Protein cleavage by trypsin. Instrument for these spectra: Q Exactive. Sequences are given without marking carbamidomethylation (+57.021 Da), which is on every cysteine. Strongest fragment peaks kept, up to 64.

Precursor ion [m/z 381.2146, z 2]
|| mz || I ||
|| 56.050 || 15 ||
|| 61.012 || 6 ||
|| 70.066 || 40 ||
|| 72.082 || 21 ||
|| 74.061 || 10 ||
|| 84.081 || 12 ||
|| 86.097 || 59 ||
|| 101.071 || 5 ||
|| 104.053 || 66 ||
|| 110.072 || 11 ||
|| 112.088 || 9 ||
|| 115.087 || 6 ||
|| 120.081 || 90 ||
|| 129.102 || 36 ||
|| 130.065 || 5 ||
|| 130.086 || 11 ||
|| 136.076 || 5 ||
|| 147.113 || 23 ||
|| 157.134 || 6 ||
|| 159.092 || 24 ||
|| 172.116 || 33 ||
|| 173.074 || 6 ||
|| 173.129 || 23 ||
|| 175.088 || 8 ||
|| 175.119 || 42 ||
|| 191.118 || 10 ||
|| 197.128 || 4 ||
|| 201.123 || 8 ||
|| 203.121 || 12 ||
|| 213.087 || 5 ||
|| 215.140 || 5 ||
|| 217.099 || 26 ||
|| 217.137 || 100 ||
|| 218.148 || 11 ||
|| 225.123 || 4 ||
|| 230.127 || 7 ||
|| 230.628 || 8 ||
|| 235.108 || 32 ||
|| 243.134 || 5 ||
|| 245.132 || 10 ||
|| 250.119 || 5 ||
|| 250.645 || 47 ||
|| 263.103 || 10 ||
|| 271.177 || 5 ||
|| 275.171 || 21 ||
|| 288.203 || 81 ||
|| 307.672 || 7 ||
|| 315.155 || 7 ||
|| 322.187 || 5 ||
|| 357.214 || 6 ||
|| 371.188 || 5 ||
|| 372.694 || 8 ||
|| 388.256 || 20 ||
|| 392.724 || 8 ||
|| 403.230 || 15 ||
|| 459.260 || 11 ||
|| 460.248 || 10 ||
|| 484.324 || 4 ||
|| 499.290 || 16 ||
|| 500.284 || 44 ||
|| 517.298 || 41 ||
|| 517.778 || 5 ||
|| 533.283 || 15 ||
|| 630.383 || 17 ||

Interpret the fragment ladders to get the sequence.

Precursor m/z 381.2146 at 2+ works out to 760.415 Da neutral mass.

The y ions, taken from the C-terminus, build up from water plus a proton (19.018):
y1 147.113: +128.095 = K
y2 218.148: +71.035 = A
y3 275.171: +57.023 = G
y4 388.256: +113.085 = L/I
y5 517.298: +129.042 = E
y6 630.383: +113.085 = L/I
Gap from the last y ion to MH+: 131.04 = M

MIELGAK, calculated mass 760.415 Da, is the peptide that was matched. The ladders do not distinguish L from I.

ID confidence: confident, 99%
Peak assignments: y1 (147.113), y2 (218.148), y3 (275.171), y4 (388.256), y5 (517.298), y6 (630.383), b2 (245.132), y1-H2O (129.102), y1-NH3 (130.086), y2-NH3 (201.123), y5-H2O (499.290), a2 (217.137), immonium K-NH3 (84.081), immonium L/I (86.097), immonium M (104.053)